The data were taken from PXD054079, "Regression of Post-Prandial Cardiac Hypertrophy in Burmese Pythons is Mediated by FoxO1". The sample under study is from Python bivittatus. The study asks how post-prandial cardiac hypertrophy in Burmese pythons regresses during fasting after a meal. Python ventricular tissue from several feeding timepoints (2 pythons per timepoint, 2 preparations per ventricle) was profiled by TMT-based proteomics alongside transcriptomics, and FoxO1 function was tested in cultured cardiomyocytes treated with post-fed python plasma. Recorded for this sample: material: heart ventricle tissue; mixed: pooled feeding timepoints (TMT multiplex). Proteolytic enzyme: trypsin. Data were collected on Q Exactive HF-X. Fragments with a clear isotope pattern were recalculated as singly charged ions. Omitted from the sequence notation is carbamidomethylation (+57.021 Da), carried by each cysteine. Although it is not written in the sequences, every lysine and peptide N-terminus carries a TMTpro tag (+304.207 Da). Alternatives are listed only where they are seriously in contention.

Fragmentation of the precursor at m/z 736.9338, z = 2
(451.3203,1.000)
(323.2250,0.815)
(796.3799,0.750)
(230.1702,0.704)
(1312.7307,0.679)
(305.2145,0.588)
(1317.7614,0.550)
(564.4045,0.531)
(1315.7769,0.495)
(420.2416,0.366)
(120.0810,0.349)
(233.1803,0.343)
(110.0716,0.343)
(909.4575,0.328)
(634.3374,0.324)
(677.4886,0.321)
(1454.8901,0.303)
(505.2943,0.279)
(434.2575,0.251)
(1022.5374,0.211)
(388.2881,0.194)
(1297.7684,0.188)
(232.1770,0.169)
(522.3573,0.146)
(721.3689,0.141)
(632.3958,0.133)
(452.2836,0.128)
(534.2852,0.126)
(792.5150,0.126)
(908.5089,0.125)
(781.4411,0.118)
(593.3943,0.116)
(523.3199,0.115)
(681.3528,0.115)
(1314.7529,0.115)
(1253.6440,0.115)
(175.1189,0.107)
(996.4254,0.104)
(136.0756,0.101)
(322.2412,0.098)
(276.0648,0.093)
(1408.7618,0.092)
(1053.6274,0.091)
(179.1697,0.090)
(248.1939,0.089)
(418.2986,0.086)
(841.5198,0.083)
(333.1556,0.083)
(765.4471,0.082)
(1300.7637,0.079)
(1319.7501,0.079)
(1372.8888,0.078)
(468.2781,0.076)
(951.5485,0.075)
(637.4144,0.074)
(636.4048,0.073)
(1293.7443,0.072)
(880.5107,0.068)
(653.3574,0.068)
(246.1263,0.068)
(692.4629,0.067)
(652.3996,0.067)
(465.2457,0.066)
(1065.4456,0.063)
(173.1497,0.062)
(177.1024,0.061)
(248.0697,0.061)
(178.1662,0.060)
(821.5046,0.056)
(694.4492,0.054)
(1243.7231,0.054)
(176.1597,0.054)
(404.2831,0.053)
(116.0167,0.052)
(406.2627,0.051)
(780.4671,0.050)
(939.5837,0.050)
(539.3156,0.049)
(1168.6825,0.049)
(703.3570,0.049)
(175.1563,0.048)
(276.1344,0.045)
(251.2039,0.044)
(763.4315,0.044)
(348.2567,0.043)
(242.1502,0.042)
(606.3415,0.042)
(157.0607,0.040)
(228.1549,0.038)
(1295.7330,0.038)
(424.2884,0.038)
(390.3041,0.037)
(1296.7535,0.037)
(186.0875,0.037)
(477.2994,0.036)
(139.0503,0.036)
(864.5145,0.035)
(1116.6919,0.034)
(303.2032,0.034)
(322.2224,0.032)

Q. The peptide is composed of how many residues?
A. 7 amino acid residues.

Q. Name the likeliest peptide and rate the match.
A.
1) DNFDILK | 99%

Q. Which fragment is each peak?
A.
451.3203,y1
796.3799,b4
305.2145,cleaved tag
564.4045,y2
420.2416,b1
120.0810,imm. F
909.4575,b5
677.4886,y3
534.2852,b2
792.5150,y4
681.3528,b3
1053.6274,y6
653.3574,a3
939.5837,y5

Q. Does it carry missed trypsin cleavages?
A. There are none.

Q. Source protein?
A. EMILIN-2 (EMILIN2, A0A9F2R3Z5), residues 611 to 617.

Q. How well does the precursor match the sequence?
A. Theoretical m/z 736.9339; mass error -0.1 ppm.

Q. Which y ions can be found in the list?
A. y1, y2, y3, y4, y5 and y6.